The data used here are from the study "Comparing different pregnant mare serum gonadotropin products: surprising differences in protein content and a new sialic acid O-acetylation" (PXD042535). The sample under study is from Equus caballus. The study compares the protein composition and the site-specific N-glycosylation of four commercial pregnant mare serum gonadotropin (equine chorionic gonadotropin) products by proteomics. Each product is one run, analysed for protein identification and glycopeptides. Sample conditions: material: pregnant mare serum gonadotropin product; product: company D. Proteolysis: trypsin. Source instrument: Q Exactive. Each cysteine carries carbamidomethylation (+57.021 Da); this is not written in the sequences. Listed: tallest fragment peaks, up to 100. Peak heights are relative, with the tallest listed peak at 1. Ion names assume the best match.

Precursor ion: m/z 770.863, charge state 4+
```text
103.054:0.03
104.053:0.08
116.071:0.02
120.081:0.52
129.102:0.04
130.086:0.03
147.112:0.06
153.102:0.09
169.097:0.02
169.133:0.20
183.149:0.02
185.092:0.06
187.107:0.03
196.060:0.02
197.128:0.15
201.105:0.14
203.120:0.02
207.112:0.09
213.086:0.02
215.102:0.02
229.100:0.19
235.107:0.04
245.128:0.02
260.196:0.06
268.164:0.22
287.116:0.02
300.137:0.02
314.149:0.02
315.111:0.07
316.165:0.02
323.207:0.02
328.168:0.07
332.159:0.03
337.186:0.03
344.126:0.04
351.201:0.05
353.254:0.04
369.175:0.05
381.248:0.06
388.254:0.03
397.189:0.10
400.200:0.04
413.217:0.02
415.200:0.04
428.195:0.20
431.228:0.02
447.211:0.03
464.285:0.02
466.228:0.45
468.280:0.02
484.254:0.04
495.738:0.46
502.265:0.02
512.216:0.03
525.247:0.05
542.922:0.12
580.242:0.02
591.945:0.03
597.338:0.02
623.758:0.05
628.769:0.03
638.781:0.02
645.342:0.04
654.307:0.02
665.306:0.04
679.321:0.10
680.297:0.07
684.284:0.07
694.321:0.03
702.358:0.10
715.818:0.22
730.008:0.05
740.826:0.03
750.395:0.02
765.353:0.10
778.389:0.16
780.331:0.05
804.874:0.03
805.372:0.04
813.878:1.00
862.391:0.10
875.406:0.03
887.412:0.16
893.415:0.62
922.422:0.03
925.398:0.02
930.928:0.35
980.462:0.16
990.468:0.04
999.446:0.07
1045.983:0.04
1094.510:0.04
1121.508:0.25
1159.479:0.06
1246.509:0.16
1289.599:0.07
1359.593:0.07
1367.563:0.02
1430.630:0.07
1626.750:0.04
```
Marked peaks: 104.05 is Imm-M, 120.08 is Imm-F, 129.10 is y(1)-H2O, 130.09 is y(1)-NH3, 147.11 is y(1), 169.10 is internal VS-H2O, 169.13 is internal PV-CO, 183.15 is a(2), 185.09 is internal DP-CO, 187.11 is internal VS, 197.13 is internal PV, 201.11 is internal PM-CO, 207.11 is internal SF-CO, 213.09 is internal DP, 215.10 is internal VD, 229.10 is internal PM, 235.11 is internal SF, 245.13 is internal FP, 260.20 is y(2), 268.16 is b(3), 314.15 is internal SFP-H2O, 315.11 is internal PGC, 328.17 is internal PMV, 332.16 is internal SFP, 344.13 is internal DPM, 351.20 is internal PPGV, 369.18 is internal PGVD, 381.25 is internal PVAL, 388.25 is y(3), 400.20 is a(4), 415.20 is internal PMVS, 428.20 is b(4), 431.23 is internal VSFP, 466.23 is internal PPGVD, 468.28 is internal PVALS, 525.25 is b(5), 542.92 is y(14)^3, 580.24 is y(9)^2, 591.95 is y(15)^3, 623.76 is y(10)^2, 645.34 is y(5), 679.32 is b(7), 680.30 is y(11)^2, 702.36 is y(6), 715.82 is y(12)^2, 730.01 is y(19)^3, 750.40 is a(8), 765.35 is y(13)^2, 778.39 is b(8), 804.87 is y(14)-H2O^2, 805.37 is y(14)-NH3^2, 813.88 is y(14)^2, 862.39 is y(7), 875.41 is b(9)-H2O, 887.41 is y(15)^2, 893.42 is b(9), 922.42 is y(16)-NH3^2, 930.93 is y(16)^2, 980.46 is y(17)^2, 990.47 is b(10), 999.45 is y(8), 1045.98 is y(18)^2, 1094.51 is y(19)^2, 1121.51 is b(11), 1159.48 is y(9), 1246.51 is y(10), 1289.60 is b(13)-H2O, 1359.59 is y(11), 1430.63 is y(12), 1626.75 is y(14)
Sequences that fit:
1. LPGCPPGVDPMVSFPVALSCHCGPCQIK (0.95)
Molecular formula: C133H210N36O38S5
Bonds covered: 23 of 27
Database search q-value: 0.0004
Stretches of unproven order: L1-G3, P6-G7, P24-C25